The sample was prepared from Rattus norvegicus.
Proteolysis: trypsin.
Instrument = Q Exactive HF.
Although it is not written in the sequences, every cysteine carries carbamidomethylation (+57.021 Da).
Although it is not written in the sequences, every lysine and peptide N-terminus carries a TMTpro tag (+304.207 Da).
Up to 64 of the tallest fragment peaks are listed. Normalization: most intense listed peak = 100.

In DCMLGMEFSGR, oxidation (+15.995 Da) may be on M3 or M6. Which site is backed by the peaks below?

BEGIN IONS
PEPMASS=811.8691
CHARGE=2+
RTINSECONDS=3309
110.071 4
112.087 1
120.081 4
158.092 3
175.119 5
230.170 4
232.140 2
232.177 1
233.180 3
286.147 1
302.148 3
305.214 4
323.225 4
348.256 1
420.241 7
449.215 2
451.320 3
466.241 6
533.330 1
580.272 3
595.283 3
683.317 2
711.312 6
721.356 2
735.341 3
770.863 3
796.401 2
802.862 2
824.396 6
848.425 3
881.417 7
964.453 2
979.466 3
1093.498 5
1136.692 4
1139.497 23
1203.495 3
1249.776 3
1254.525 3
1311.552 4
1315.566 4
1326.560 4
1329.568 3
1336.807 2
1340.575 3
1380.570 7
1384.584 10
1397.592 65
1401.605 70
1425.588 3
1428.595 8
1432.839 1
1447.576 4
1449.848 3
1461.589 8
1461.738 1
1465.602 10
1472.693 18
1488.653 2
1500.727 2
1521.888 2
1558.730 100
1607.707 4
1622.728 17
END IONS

It sits on M6: DCMLGM(+15.99)EFSGR. With the modification on M6 there is a fit to b3 at 711.312, b4 at 824.396 and b5 at 881.417; with it on M3 there is not.

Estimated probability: 0.99
Ions assigned:
175.119	y1 +R
232.140	y2 +G
466.241	y4 +FS
595.283	y5 +E
1203.495	y10
420.241	b1 +D
580.272	b2 +C
711.312	b3 +M
824.396	b4 +L
881.417	b5 +G
158.092	y1-NH3
302.148	y3-NH3
449.215	y4-NH3
735.341	y7-CH4SO
848.425	y8-CH4SO
979.466	y9-CH4SO
1139.497	y10-CH4SO
964.453	b6-CH4SO
1093.498	b7-CH4SO
683.317	a3
796.401	a4
802.862	precursor-H2O^2
1622.728	precursor
112.087	immonium R-NH3
120.081	immonium F
305.214	whole tag